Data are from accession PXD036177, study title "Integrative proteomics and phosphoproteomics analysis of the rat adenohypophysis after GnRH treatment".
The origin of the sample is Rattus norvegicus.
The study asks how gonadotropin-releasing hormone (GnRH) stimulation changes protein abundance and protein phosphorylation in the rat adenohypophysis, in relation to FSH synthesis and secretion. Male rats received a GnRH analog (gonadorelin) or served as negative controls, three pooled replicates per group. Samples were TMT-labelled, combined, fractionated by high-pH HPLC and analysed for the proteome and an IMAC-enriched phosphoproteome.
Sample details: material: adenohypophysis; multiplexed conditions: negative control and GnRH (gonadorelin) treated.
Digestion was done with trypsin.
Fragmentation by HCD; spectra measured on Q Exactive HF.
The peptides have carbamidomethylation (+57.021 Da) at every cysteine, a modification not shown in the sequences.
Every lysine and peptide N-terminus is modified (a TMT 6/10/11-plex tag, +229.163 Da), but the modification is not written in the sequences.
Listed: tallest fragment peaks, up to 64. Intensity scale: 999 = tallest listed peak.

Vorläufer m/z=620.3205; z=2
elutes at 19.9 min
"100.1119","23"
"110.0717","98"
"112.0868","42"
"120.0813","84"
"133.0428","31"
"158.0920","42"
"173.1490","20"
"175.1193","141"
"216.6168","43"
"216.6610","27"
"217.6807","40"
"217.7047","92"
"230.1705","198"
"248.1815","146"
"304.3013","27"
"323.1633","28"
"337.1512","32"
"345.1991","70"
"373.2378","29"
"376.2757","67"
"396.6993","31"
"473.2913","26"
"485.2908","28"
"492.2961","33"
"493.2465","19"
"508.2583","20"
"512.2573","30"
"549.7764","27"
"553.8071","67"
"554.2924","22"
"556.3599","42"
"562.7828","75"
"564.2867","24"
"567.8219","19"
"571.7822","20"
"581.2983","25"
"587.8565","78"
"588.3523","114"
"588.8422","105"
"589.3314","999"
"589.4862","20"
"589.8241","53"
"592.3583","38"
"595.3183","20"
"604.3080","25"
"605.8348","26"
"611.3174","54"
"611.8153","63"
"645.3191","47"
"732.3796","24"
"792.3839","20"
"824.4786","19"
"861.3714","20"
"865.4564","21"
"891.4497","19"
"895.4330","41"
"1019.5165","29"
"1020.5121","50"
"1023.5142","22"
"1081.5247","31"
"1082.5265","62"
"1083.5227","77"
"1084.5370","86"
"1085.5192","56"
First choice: DYHFVSSR
Reliability: 0.99
PTMs: only the fixed ones | Molecular formula: C53[13C]4H83N14[15N]O16 | Calculated mass: 1238.6247 Da | Precursor mass error: +1.4 ppm | Matched intensity: 25% | Precursor neutral mass: 1238.626 Da | Order taken from the database: none
Fragment matches: 110.0717 (immonium H), 112.0868 (immonium R-NH3), 120.0813 (immonium F), 158.0920 (y1-NH3), 175.1193 (y1), 230.1705 (cleaved tag), 345.1991 (b1), 396.6993 (b4^2), 508.2583 (b2), 595.3183 (y5), 611.3174 (parent-H2O^2), 611.8153 (parent-NH3^2), 645.3191 (b3), 732.3796 (y6), 792.3839 (b4), 891.4497 (b5), 895.4330 (y7)